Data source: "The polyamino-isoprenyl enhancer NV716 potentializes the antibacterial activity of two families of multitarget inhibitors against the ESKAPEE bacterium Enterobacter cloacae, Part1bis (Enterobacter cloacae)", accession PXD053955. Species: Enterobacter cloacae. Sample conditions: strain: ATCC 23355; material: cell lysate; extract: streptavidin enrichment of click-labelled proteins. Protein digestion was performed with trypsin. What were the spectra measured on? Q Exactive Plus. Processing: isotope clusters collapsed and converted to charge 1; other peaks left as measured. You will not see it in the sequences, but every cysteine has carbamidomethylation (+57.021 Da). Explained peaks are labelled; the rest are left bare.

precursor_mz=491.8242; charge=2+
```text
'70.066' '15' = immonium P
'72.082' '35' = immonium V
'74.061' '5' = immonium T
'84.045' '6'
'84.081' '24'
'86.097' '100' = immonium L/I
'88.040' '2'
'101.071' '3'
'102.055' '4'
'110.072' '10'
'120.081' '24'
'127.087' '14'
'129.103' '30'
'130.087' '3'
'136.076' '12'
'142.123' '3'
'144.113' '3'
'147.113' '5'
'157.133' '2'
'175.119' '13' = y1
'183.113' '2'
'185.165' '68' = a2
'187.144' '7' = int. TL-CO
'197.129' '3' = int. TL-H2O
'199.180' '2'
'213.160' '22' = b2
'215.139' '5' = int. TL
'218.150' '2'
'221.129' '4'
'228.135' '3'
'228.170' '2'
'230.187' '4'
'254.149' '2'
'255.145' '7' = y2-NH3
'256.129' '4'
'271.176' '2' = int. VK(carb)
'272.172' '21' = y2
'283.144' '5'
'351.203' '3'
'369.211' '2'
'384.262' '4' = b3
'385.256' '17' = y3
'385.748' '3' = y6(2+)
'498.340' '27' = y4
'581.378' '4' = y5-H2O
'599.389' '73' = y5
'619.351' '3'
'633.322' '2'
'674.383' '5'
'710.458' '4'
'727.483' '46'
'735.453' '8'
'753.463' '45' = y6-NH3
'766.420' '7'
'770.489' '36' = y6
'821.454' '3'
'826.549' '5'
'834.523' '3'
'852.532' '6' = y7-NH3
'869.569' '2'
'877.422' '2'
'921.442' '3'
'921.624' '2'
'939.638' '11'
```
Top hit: LVK(carb)TLLPR
Match confidence: 90%
Mods: carbamylation on K3; Elemental formula: C45H83N13O11; Theoretical neutral mass: 981.6335 Da; Mass error: +0.4 ppm; Explained intensity: 64%; Bonds covered: 6 of 7; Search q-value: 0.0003; Order not shown by the fragments: L1-V2